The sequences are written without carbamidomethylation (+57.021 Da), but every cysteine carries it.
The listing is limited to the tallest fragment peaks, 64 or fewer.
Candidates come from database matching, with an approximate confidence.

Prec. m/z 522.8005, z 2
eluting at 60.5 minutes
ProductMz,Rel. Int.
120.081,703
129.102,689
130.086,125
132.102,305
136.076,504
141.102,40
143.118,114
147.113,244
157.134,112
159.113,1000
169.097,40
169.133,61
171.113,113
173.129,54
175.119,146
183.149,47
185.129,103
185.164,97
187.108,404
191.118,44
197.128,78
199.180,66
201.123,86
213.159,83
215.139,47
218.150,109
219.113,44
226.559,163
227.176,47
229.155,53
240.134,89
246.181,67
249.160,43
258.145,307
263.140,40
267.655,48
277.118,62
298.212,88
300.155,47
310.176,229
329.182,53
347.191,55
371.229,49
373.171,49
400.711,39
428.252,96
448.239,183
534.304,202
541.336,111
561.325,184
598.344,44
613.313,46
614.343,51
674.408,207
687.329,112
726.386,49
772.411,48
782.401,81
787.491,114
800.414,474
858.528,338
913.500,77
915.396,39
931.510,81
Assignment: IGEKIGSDIL
Posterior probability: 99%
Runners-up: n/a
Chemical formula: C46H81N11O16
Theoretical neutral mass: 1043.5863 Da
Precursor mass error: +0.2 ppm
Bond coverage: 7 of 9
Source protein: Zn-dependent protease-like protein (Ferpe_1908, H9UEL4)
Position in protein: 258-267
Taxon: Fervidobacterium pennivorans
Specificity: one end was not made by the enzyme
Order taken from the database: G6-D8
Labelled peaks:
y1 132.102
y9 931.510
b2 171.113
b3 300.155
b4 428.252
b5 541.336
b8 800.414
b8 2+ 400.711
b9 913.500
y2-H2O 227.176
b8-H2O 782.401
a2 143.118

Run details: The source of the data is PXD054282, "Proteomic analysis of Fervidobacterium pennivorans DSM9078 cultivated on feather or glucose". The sample is from Fervidobacterium pennivorans DSM 9078. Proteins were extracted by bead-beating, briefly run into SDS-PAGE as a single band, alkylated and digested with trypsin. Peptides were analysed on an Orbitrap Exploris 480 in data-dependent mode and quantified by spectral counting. The sample: strain: DSM 9078; genome: CP003260. The peptides result from digestion with trypsin. Mass spectrometer: Orbitrap Exploris 480.